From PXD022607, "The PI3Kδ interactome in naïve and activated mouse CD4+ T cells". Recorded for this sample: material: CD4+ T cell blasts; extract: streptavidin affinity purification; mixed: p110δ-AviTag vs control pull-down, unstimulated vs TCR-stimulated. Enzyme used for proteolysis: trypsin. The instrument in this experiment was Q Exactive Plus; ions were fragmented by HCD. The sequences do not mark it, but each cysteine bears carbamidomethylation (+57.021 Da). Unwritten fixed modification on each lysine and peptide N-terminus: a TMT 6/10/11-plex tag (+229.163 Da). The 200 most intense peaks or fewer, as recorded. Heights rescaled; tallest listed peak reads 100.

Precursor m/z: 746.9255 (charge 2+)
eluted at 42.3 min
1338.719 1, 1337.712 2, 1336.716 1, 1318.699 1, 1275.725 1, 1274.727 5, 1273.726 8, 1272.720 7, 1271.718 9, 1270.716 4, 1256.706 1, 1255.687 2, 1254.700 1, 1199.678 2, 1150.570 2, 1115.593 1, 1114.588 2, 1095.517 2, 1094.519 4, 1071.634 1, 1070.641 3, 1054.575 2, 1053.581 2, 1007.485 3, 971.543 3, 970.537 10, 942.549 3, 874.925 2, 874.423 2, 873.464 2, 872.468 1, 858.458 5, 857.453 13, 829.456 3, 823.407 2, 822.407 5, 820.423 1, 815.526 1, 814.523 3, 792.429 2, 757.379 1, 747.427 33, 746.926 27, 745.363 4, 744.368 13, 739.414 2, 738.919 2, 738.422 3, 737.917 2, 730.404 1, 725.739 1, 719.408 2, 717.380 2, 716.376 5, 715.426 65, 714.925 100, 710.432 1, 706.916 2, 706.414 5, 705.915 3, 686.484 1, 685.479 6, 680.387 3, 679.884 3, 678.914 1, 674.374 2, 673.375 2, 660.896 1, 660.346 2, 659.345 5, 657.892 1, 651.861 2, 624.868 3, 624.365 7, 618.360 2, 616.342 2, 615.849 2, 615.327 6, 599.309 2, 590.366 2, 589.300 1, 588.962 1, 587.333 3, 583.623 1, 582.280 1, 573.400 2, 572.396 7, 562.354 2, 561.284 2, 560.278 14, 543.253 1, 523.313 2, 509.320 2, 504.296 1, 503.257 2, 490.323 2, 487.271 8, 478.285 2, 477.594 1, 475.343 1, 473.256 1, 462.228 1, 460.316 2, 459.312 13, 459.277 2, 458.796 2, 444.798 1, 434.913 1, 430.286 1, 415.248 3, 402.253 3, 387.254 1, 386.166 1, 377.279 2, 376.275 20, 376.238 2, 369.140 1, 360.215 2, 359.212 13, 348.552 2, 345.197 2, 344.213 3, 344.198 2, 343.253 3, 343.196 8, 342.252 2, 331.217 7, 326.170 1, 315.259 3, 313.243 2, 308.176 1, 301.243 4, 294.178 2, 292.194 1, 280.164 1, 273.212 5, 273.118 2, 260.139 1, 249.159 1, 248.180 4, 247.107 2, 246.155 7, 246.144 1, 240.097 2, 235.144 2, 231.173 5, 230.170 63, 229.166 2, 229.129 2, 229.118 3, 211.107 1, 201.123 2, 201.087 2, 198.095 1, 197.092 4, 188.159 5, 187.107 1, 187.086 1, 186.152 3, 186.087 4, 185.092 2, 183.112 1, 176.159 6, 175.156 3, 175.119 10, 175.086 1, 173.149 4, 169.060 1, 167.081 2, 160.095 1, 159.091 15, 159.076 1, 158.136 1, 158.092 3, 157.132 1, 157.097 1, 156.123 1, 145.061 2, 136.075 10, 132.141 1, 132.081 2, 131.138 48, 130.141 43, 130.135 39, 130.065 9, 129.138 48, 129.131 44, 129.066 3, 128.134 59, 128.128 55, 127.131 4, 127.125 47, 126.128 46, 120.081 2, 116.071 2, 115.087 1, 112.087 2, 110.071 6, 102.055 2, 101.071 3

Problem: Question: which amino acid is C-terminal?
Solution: Lysine, written K.

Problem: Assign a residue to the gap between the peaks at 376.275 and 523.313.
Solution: The match is methionine (M) with oxidation: gap 147.038, residue mass 147.035.

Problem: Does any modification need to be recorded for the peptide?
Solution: Yes, it bears oxidation on M7.

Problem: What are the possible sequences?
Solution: EQQELLM(+15.99)K
Conf.: 0.99

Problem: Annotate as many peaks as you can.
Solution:
  714.925 parent-CH4SO^2+
  715.426 parent-CH4SO^2+ isotope
  230.170 whole tag
  128.134 reporter ion
  128.128 reporter ion
  129.138 reporter ion
  131.138 reporter ion
  127.125 reporter ion
  126.128 reporter ion
  129.131 reporter ion
  130.141 reporter ion
  130.135 reporter ion
  747.427 parent^2+ isotope
  746.926 parent^2+
  376.275 y1
  744.368 b4
  857.453 b5
  359.212 b1
  459.312 y2-CH4SO
  970.537 b6
  487.271 b2
  572.396 y3-CH4SO
  331.217 a1
  685.479 y4-CH4SO
  615.327 b3
  716.376 a4
  231.173 whole tag isotope
  858.458 b5 isotope
  127.131 reporter ion
  829.456 a5
  814.523 y5-CH4SO
  971.543 b6 isotope
  587.333 a3
  101.071 Q immonium
  1070.641 y7-CH4SO
  738.422 parent-H2O^2+ isotope
  1053.581 b7-CH4SO
  377.279 y1 isotope
  102.055 E immonium
  523.313 y2
  460.316 y2-CH4SO isotope
  459.277 a2
  573.400 y3-CH4SO isotope
  1054.575 b7-CH4SO isotope
  360.215 b1 isotope
  717.380 a4 isotope
  737.917 parent-H2O^2+
  738.919 parent-H2O^2+ 2nd isotope
  132.141 reporter ion isotope
  686.484 y4-CH4SO isotope
  815.526 y5-CH4SO isotope

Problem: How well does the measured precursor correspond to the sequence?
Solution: With a calculated m/z of 746.9259, the error comes to -0.5 ppm.

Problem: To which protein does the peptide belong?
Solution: WD repeat and HMG-box DNA-binding protein 1 (Wdhd1, P59328), residues 753 to 760.